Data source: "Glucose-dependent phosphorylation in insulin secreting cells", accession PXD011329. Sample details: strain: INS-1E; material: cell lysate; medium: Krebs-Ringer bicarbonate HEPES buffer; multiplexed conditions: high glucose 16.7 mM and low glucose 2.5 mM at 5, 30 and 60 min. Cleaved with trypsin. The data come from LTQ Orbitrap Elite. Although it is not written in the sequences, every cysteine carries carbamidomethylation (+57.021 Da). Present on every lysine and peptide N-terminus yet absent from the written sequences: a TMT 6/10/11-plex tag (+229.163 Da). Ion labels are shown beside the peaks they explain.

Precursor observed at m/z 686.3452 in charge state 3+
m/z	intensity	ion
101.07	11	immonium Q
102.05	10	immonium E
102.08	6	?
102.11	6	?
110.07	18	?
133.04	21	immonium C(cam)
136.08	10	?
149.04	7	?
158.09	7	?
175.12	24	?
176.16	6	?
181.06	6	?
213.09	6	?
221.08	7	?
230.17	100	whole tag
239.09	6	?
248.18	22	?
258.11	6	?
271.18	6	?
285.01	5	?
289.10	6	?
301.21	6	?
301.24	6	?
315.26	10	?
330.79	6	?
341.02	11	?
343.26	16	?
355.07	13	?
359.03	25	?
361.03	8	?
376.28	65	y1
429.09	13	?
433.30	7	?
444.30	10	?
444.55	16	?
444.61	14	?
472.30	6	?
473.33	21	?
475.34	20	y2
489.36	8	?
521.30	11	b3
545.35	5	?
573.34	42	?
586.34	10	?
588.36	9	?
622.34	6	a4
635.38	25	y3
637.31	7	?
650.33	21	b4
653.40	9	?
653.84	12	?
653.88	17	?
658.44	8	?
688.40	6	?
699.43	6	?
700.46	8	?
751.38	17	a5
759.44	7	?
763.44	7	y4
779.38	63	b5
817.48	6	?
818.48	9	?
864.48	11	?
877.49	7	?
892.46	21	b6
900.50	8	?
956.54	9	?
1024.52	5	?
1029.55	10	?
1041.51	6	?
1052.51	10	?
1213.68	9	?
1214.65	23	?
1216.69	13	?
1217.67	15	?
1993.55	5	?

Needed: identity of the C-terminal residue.
Lysine (K).

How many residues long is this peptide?
The peptide has 13 residues.

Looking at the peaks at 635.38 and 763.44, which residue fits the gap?
Gap: 128.06 | Match: glutamine (Q) | Residue mass: 128.06

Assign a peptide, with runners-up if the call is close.
GSFEELCQNQCVK - 99%

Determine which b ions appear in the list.
b3, b4, b5 and b6.

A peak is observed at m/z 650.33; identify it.
The m/z 650.33 peak is b4, meaning the first 4 residues (GSFE), charge 1+.

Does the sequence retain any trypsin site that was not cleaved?
Missed sites: 0.